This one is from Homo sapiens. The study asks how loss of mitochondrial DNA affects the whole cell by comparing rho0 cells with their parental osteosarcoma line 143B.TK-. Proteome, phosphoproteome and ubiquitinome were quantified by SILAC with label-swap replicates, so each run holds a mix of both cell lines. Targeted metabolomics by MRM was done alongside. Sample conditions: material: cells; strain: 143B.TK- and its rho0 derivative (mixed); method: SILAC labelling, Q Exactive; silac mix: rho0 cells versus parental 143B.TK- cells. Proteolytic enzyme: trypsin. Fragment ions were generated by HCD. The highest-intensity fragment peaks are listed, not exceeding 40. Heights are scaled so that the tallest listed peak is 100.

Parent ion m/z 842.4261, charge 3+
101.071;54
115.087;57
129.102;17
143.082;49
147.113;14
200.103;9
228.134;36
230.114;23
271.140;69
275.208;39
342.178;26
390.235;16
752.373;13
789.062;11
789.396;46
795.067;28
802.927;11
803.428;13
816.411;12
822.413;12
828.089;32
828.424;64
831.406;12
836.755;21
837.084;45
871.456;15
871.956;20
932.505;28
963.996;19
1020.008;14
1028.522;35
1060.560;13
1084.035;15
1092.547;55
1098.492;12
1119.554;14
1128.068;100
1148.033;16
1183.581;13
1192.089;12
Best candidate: (carb)-VQAQENAHGLSSSLQSNELVDKK
Confidence: secure, 99%
Modifications: carbamylation on the N-terminus; Molecular formula: C104H173N33O40; Theoretical neutral mass: 2524.2518 Da; Precursor error: +1.9 ppm; Intensity explained: 74%; Neutral mass: 2524.256 Da; Order not fixed by the main ion series: N6-A7, G9-L14, S16-V20
Annotation:
* 101.071 = immonium Q
* 115.087 = a1
* 129.102 = y1-18
* 143.082 = b1
* 147.113 = y1
* 200.103 = int(QA)
* 271.140 = b2
* 275.208 = y2
* 342.178 = b3
* 390.235 = y3
* 795.067 = y22(3+)
* 802.927 = y15(2+)
* 803.428 = y15(2+) isotope
* 836.755 = p-17(3+)
* 837.084 = p-17(3+) isotope
* 871.456 = y16(2+)
* 871.956 = y16(2+) isotope
* 932.505 = y8
* 963.996 = y18(2+)
* 1020.008 = y19-17(2+)
* 1028.522 = y19(2+)
* 1060.560 = y9
* 1084.035 = y20-17(2+)
* 1092.547 = y20(2+)
* 1119.554 = y21-17(2+)
* 1128.068 = y21(2+)
* 1183.581 = y22-17(2+)
* 1192.089 = y22(2+)